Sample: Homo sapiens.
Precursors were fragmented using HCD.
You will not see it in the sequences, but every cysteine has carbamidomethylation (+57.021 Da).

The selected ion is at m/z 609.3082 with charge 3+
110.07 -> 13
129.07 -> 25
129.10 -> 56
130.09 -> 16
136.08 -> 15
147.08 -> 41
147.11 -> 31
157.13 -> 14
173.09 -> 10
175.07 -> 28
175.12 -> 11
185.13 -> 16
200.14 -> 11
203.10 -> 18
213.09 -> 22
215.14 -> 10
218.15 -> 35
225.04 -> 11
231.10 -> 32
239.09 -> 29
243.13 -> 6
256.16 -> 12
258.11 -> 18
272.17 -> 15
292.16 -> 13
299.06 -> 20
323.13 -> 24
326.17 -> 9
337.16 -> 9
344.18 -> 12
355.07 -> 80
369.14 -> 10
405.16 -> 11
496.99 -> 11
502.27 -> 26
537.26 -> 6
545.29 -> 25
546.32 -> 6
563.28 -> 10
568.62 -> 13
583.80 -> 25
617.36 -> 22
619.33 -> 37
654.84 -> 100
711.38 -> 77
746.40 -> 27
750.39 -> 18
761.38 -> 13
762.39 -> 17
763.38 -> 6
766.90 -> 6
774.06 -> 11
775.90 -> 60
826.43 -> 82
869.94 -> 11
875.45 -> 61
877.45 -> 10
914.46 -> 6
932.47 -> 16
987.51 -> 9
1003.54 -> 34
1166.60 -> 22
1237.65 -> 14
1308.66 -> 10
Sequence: SSTELAAYKEEANTIAK - 0.99
Elemental formula: C78H128N20O30 | Monoisotopic mass: 1824.9105 Da | Protein: Carboxy-terminal domain RNA polymerase II polypeptide A small phosphatase 2 (CTDSP2, O14595) | Protein positions: 55-71 | Protein's organism: Homo sapiens | Order not fixed by the main ion series: N13-I15
Explained peaks: [(129.10, "y1-H2O"), (130.09, "y1-NH3"), (136.08, "Imm-Y"), (147.08, "a2"), (147.11, "y1"), (157.13, "internal-LA-CO"), (175.07, "b2"), (185.13, "internal-LA"), (200.14, "y2-H2O"), (203.10, "internal-TE-CO"), (213.09, "internal-TE-H2O"), (215.14, "internal-TI"), (218.15, "y2"), (231.10, "internal-TE"), (243.13, "internal-EL"), (256.16, "internal-LAA"), (258.11, "b3-H2O"), (292.16, "internal-YK"), (326.17, "internal-TEL-H2O"), (344.18, "internal-TEL"), (405.16, "b4"), (502.27, "y9 2+"), (546.32, "y5"), (583.80, "y10 2+"), (617.36, "y6"), (619.33, "y11 2+"), (654.84, "y12 2+"), (711.38, "y13 2+"), (746.40, "y7"), (766.90, "y14-H2O 2+"), (775.90, "y14 2+"), (826.43, "y15 2+"), (869.94, "y16 2+"), (875.45, "y8"), (1003.54, "y9"), (1166.60, "y10"), (1308.66, "y12")]